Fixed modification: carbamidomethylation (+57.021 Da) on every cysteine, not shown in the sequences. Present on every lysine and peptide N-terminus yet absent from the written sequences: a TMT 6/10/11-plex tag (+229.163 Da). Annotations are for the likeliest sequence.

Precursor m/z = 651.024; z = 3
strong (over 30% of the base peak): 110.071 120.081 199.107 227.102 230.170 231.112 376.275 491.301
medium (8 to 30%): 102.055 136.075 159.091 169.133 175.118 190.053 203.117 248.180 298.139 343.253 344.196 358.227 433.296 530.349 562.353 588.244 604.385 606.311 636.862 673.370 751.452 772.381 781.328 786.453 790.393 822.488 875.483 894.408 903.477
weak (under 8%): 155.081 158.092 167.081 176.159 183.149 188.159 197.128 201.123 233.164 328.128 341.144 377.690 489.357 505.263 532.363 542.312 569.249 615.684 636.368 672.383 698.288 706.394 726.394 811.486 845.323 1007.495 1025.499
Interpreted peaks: 102.055 is imm(E); 120.081 is imm(F); 230.170 is whole tag; 298.139 is internal PEA; 358.227 is b1; 376.275 is y1; 491.301 is y2; 505.263 is b2; 542.312 is b3-CH4SO; 604.385 is y3; 606.311 is b3; 726.394 is b5-CH4SO; 751.452 is y4; 772.381 is b5-H2O; 790.393 is b5; 822.488 is y5; 875.483 is a6; 903.477 is b6
Call: QM[Oxidation]TPSLPEAFLDK, firm, 99%
Modifications: oxidation on M2
Calculated monoisotopic mass: 1950.0538 Da
From protein: A-kinase anchor protein 13 (Akap13, E9Q394)
Organism: Mus musculus
Neutral mass: 1950.050 Da

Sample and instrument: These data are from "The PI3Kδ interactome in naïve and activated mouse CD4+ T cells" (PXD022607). The sample was prepared from Mus musculus. Sample details: material: CD4+ T cell blasts; extract: streptavidin affinity purification; mixed: p110δ-AviTag vs control pull-down, unstimulated vs TCR-stimulated. The proteins underwent trypsin digestion. Mass spectrometer Q Exactive Plus, fragmentation HCD.